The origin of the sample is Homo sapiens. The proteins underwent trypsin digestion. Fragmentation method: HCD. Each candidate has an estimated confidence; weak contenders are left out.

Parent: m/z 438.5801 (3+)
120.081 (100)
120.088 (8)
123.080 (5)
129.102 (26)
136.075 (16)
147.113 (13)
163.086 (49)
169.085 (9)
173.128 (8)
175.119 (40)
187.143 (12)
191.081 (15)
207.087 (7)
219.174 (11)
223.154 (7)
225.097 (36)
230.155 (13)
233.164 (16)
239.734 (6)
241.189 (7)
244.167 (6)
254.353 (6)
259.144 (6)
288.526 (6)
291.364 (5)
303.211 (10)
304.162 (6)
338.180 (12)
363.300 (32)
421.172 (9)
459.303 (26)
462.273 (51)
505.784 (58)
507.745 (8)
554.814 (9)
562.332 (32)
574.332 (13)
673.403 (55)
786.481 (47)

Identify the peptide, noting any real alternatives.
[Carbamyl]-FLSHLVDGVKR, probability 0.99

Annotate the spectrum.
{"120.08": "imm. F", "163.09": "a1", "175.12": "y1", "191.08": "b1", "207.09": "internal-SH-H2O", "225.10": "internal-SH", "230.16": "y4 2+", "303.21": "y2", "304.16": "b2", "338.18": "internal-LSH", "459.30": "y4", "462.27": "y8 2+", "505.78": "y9 2+", "562.33": "y10 2+", "574.33": "y5", "673.40": "y6", "786.48": "y7"}

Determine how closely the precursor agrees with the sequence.
The calculated m/z comes out at 438.5823, for an error of -5.1 ppm.